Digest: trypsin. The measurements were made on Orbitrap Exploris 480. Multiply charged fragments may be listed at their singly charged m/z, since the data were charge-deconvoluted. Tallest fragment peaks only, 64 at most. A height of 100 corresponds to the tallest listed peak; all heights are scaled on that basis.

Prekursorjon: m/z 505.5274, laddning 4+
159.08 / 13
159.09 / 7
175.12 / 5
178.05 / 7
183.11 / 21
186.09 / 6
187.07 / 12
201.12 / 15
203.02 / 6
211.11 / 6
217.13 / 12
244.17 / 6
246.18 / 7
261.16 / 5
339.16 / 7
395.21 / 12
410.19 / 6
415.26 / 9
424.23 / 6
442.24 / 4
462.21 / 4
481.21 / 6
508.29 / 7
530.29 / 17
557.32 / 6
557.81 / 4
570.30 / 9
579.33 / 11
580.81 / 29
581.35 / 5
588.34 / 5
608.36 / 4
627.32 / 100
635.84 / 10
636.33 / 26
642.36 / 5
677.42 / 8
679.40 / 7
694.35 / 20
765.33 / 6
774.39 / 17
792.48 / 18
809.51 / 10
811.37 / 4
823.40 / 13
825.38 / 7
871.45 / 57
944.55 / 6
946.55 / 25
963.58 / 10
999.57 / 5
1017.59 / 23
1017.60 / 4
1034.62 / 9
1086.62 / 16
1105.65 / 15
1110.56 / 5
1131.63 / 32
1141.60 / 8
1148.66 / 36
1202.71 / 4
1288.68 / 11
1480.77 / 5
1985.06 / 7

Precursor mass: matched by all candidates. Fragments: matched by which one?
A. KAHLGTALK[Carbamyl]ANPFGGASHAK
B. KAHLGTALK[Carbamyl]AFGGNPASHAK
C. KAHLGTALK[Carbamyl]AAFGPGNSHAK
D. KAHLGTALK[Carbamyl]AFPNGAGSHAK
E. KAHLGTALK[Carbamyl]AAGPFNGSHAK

The answer is A. Matched b and y ion counts: 11 for A, 6 for B, 7 for C, 8 for D and 7 for E.

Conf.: 0.90
Labelled peaks: [(442.24, "y4"), (570.30, "y6"), (627.32, "y7"), (774.39, "y8"), (871.45, "y9"), (608.36, "b6"), (679.40, "b7"), (792.48, "b8"), (963.58, "b9"), (1034.62, "b10"), (1148.66, "b11"), (201.12, "y2-NH3"), (424.23, "y4-H2O"), (183.11, "b2-NH3"), (217.13, "b4-NH3 2+"), (946.55, "b9-NH3"), (1017.59, "b10-NH3"), (1131.63, "b11-NH3"), (159.08, "internal GT"), (186.09, "internal AN")]